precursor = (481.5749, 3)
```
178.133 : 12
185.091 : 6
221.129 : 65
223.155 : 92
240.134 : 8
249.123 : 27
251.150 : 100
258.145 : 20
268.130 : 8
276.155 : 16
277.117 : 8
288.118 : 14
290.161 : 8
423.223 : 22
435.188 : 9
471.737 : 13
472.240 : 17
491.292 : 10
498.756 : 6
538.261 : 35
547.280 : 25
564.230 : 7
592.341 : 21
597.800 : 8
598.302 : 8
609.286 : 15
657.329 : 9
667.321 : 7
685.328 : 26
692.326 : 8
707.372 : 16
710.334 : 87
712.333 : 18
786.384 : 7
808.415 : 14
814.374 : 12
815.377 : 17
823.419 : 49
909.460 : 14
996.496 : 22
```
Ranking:
- TFTPSTTDTSTRK (confident)
Calculated monoisotopic mass: 1441.7049 Da
Mass error: -1.4 ppm
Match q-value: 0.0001
Measured neutral mass: 1441.703 Da
Stretches of unproven order: T1-F2, S10-K13
Labelled peaks: {"a2": 221.13, "b2": 249.12, "y4": 491.29, "y9^2": 498.76, "y10^2": 547.28, "y5": 592.34, "y11^2": 597.80, "y11^2+i": 598.30, "y6": 707.37, "y7": 808.42, "y8": 909.46, "y9": 996.50}
Probable co-eluting peptide: HLTGEFEK (2+, m/z 480.74): b2 251.15, y2 276.16, y3 423.22, b5 538.26, y5 609.29, b6 685.33, y6 710.33, b7 814.37, y7 823.42

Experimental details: Organism: Mus musculus. Protein digestion was performed with trypsin. Peptides were fragmented with HCD and the spectra were recorded on Orbitrap Exploris 480.